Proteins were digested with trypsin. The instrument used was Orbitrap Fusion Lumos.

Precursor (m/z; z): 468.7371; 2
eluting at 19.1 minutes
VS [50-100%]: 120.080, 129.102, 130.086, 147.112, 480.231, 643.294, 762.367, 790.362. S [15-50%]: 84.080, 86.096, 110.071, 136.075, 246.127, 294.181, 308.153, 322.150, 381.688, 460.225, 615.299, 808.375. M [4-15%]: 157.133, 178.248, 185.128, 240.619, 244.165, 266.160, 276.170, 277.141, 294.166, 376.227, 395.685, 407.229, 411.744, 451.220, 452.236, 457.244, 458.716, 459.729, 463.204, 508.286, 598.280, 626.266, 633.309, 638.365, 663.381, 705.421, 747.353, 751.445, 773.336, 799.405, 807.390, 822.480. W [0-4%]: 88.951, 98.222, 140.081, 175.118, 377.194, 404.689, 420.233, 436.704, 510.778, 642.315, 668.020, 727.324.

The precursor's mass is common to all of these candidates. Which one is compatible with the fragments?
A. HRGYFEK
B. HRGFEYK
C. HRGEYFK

The answer is C, HRGEYFK.

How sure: high
What each peak is:
mz,ion
129.102,y_1-18
643.294,b_5
147.112,y_1
120.080,immonium F
130.086,y_1-17
762.367,a_6
790.362,b_6
480.231,b_4
84.080,immonium K-17
322.150,b_5(2+)
294.181,y_2
615.299,a_5
110.071,immonium H
136.075,immonium Y
460.225,prec-17(2+)
395.685,b_6(2+)
457.244,y_3
277.141,b_2-17
459.729,prec-18(2+)
452.236,a_4
240.619,b_4(2+)
294.166,b_2
773.336,b_6-17
276.170,y_2-18
626.266,b_5-17
463.204,b_4-17
799.405,y_6